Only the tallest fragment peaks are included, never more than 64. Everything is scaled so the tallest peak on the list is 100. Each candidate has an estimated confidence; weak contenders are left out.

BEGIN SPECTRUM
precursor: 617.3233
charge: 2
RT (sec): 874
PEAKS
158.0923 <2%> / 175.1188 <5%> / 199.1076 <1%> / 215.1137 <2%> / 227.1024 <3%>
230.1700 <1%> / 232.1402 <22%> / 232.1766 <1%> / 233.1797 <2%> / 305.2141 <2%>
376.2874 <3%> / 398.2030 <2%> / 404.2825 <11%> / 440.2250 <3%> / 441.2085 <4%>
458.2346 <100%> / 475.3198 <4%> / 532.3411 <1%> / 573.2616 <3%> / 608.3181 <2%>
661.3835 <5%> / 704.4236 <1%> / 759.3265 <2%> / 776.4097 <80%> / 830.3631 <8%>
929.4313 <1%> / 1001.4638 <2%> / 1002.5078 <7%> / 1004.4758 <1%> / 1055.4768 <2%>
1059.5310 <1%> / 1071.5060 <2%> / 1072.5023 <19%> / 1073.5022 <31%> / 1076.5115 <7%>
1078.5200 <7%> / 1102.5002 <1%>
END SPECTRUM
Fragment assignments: 175.12 [y1], 232.14 [y2], 458.23 [y4], 573.26 [y5], 759.33 [y7], 830.36 [y8], 404.28 [b1], 475.32 [b2], 532.34 [b3], 661.38 [b4], 776.41 [b5], 1002.51 [b7], 1059.53 [b8], 158.09 [y1-NH3], 215.11 [y2-NH3], 440.23 [y4-H2O], 441.21 [y4-NH3], 376.29 [a1], 608.32 [prec-H2O++], 199.11 [int. PE-CO], 227.10 [int. PE], 305.21 [whole tag]
Possible identities:
  [TMTpro]-VAGEDPEGR	0.99
Mods: a TMTpro tag on the N-terminus
Molecular formula: C45[13C]7H85N13[15N]2O19
Calculated mass: 1232.6322 Da
Share of listed intensity explained: 77%
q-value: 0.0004
Organism: Mus musculus
Neutral mass: 1232.632 Da
Residues the ladder does not order: P6-E7

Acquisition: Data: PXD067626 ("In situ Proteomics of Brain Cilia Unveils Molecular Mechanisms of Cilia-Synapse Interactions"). This one is from Mus musculus. Experimental condition: extract: streptavidin-enriched biotinylated proteins; fraction: fraction 1. The proteins underwent trypsin digestion. The technique used to fragment the peptides was HCD.